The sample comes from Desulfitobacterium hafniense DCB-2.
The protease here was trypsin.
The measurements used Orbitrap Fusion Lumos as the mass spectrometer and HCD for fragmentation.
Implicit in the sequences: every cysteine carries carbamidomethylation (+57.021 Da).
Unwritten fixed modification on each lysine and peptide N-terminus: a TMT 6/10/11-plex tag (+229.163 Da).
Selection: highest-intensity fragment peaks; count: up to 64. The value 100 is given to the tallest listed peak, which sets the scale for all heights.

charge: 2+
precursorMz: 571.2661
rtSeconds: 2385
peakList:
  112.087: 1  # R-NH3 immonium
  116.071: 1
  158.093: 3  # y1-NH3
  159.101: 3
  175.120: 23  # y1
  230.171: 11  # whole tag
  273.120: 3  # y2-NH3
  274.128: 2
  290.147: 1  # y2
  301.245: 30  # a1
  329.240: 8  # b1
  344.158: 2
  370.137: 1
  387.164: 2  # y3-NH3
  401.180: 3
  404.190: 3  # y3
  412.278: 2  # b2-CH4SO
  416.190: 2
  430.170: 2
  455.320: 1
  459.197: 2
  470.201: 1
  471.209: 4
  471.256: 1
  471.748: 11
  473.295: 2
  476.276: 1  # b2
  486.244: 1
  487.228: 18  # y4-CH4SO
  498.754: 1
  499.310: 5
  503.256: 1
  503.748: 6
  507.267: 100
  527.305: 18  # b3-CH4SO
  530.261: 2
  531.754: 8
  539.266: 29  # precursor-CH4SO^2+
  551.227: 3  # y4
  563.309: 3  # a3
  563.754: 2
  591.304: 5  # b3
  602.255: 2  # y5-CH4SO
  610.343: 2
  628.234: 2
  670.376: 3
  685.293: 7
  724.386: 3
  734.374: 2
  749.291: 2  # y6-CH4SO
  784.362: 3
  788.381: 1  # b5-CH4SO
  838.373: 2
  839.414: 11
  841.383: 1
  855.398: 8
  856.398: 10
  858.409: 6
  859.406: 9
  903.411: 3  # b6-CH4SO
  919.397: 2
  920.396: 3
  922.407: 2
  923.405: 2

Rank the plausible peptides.
1. VM[+15.9949]DM[+15.9949]NDR (firm, 99%)

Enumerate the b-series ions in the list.
b1, b2 and b3.

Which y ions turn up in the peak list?
y1, y2, y3 and y4.